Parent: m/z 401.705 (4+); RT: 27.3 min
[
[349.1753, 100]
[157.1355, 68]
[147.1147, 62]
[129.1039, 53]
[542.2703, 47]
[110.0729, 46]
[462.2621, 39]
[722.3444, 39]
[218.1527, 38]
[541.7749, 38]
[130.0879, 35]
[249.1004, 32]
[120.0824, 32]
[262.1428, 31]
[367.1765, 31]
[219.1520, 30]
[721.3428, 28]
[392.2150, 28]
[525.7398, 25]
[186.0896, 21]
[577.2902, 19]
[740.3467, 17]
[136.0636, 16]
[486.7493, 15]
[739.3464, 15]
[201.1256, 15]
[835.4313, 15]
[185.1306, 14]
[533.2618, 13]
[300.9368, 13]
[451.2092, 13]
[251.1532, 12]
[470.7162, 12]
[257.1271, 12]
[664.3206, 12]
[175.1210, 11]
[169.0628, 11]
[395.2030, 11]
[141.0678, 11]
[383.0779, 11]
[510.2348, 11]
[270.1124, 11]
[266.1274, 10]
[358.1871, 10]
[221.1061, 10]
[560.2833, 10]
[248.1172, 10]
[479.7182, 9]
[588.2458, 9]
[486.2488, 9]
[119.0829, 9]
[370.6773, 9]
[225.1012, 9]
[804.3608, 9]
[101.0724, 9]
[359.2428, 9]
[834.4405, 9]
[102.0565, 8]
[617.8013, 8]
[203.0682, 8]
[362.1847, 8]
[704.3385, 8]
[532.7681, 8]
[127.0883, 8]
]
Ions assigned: 147.11 = y1 | 218.15 = y2 | 525.74 = y9^2 | 617.80 = y11^2 | 185.13 = b2 | 129.10 = y1-H2O | 130.09 = y1-NH3 | 201.13 = y2-NH3 | 157.14 = a2 | 257.13 = ANA internal | 101.07 = imm. Q | 102.06 = imm. E | 110.07 = imm. H
Top candidate: ALANAIHQAHEDDAK, fairly high
Modifications: none | Chemical formula: C67H106N22O24 | Calculated monoisotopic mass: 1602.7750 Da | Matched intensity: 30% | Neutral mass: 1602.791 Da | Order not shown by the fragments: A1-L2, A3-N4, A5-I6, H7-D13

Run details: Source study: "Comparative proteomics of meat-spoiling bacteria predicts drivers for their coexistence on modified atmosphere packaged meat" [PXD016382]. Conditions of this sample: material: bacterial cells; medium: meat simulation medium; time: exponential growth phase. Proteins were cut into peptides with trypsin. Fragmentation: HCD; instrument: Q Exactive HF-X.